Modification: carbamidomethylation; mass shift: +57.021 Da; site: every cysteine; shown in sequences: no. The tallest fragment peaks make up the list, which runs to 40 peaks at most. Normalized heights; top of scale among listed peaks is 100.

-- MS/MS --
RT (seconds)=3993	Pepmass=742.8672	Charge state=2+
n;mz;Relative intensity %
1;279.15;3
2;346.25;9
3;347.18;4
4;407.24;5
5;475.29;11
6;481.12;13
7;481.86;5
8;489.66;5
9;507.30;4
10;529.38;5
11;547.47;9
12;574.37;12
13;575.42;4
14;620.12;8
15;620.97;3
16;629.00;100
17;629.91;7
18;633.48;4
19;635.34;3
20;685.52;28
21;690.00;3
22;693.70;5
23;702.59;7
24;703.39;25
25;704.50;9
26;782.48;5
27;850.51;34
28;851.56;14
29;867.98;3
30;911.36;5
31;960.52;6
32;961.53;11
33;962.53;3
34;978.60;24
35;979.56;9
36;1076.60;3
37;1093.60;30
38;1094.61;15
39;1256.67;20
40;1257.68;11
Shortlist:
1. DIYDQFEVEAKK - 0.99
Formula: C67H101N15O23; Calculated mass: 1483.7195 Da; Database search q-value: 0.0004; Protein's organism: Mesomycoplasma hyopneumoniae
Fragment annotation: 629.00 (y(10)^2); 850.51 (y(7)); 1093.60 (y(9)); 685.52 (y(11)^2); 703.39 (y(6)); 978.60 (y(8)); 1256.67 (y(10)); 1094.61 (y(9) iso1); 851.56 (y(7) iso1); 574.37 (y(5)); 475.29 (y(4)); 1257.68 (y(10) iso1); 961.53 (y(8)-NH3); 704.50 (y(6) iso1); 547.47 (y(9)^2); 346.25 (y(3)); 979.56 (y(8) iso1); 960.52 (y(8)-H2O); 911.36 (b(7)); 782.48 (b(6)); 507.30 (b(4)); 575.42 (y(5) iso1); 1076.60 (y(9)-NH3); 962.53 (y(8)-NH3 iso1); 635.34 (b(5))

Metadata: Species listed for the study: Mesomycoplasma hyopneumoniae 232 and Mycoplasma feriruminatoris. Sample details: strain: 232; material: cells; medium: Hayflick medium without glucose with 0.5% sodium pyruvate; time: 48 h growth. Digestion: trypsin. Mass spectrometer: LTQ Orbitrap Velos. Fragmentation method: CID. Fragment masses are of low resolution, good to about 0.5 m/z.